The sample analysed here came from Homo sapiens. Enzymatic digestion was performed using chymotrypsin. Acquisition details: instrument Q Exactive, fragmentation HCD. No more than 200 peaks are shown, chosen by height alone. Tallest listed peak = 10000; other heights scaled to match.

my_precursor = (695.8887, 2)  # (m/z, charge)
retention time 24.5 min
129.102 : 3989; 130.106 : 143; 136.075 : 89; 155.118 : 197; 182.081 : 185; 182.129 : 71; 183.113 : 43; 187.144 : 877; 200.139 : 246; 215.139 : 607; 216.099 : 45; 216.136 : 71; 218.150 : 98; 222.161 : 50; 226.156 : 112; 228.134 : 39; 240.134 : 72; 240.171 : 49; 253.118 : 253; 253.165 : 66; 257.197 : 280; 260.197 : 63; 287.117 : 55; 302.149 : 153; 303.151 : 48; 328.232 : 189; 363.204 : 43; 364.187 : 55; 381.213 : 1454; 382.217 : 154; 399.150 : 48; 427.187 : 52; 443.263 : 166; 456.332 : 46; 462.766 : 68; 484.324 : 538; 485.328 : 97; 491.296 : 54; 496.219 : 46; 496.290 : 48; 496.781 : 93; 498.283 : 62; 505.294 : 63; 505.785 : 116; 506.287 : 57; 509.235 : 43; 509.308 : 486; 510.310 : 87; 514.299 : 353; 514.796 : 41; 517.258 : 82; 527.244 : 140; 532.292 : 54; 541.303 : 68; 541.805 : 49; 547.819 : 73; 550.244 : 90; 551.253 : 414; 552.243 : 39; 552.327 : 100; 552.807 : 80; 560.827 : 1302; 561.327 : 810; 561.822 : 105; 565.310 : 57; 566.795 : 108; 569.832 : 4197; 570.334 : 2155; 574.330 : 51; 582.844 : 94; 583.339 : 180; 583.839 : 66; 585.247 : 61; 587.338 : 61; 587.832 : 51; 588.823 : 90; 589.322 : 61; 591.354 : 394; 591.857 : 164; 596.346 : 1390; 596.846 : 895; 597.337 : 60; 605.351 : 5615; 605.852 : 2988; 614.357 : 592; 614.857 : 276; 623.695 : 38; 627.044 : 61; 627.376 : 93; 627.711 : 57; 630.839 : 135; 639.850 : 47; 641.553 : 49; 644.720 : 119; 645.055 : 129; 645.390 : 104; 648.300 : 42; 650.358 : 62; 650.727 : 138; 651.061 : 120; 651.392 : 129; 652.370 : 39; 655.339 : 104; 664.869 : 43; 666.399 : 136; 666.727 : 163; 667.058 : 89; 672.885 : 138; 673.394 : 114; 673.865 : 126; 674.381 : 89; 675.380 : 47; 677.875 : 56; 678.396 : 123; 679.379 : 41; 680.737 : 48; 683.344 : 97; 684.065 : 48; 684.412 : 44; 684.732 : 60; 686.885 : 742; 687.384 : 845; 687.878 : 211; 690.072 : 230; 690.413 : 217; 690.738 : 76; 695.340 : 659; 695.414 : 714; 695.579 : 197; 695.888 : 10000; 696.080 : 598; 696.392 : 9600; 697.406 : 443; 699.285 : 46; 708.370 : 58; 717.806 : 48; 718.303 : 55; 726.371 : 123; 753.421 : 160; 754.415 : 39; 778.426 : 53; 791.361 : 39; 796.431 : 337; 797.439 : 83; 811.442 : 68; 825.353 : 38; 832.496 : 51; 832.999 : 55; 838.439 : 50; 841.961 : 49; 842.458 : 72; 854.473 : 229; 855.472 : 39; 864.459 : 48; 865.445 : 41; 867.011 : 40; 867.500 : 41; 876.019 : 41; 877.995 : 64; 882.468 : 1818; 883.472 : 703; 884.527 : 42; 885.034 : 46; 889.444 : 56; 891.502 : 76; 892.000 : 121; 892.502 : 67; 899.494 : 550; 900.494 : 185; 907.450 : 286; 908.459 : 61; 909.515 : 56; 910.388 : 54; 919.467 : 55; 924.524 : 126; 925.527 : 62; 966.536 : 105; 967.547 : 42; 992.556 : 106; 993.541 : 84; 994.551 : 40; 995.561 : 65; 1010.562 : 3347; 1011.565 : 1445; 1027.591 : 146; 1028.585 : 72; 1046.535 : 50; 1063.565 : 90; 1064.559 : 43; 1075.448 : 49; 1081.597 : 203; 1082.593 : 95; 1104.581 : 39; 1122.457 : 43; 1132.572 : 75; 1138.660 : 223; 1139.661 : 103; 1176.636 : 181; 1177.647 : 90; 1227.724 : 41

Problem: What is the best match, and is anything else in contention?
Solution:
1. TLIRPDGEKKAY, high

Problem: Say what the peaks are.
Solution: prec(2+) = 695.888; prec(2+) M+1 = 696.392; b11(2+) = 605.351; b10(2+) = 569.832; b9 = 1010.562; b11(2+) M+1 = 605.852; b10(2+) M+1 = 570.334; b8 = 882.468; y3 = 381.213; b9 M+1 = 1011.565; b11-H2O(2+) = 596.346; b10-H2O(2+) = 560.827; b11-H2O(2+) M+1 = 596.846; a2 = 187.144; prec-H2O(2+) M+1 = 687.384; b10-H2O(2+) M+1 = 561.327; prec-H2O(2+) = 686.885; b8 M+1 = 883.472; b2 = 215.139; b4 = 484.324; y4 = 509.308; y8 = 907.450; internal KK = 257.197; y2 = 253.118; internal KA = 200.139; a8 = 854.473; b10 = 1138.660; internal KKA = 328.232; y1 = 182.081; y10 = 1176.636; internal GEKK = 443.263; b7 = 753.421; y3 M+1 = 382.217; internal PDGEK = 527.244; b6-H2O = 678.396; b9(2+) = 505.785; b9-H2O = 992.556; internal PDGEKK = 655.339; b10 M+1 = 1139.661; b4 M+1 = 485.328; b9-H2O(2+) = 496.781; y10 M+1 = 1177.647; y10(2+) = 588.823; immonium Y = 136.075; y4 M+1 = 510.310; b9-NH3 = 993.541; y10(2+) M+1 = 589.322; y8 M+1 = 908.459; b9(2+) M+1 = 506.287; y8-H2O = 889.444; y3-NH3 = 364.187; y4-H2O = 491.296; y9-NH3 = 1046.535; internal PDGE = 399.150; b8-H2O = 864.459; a4 = 456.332; y3-H2O = 363.204; b8-NH3 = 865.445; b6-NH3 = 679.379; b9-NH3 M+1 = 994.551; a8 M+1 = 855.472

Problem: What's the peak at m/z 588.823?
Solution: What appears at m/z 588.823 is y10(2+), namely the last 10 residues (IRPDGEKKAY), charge 2+.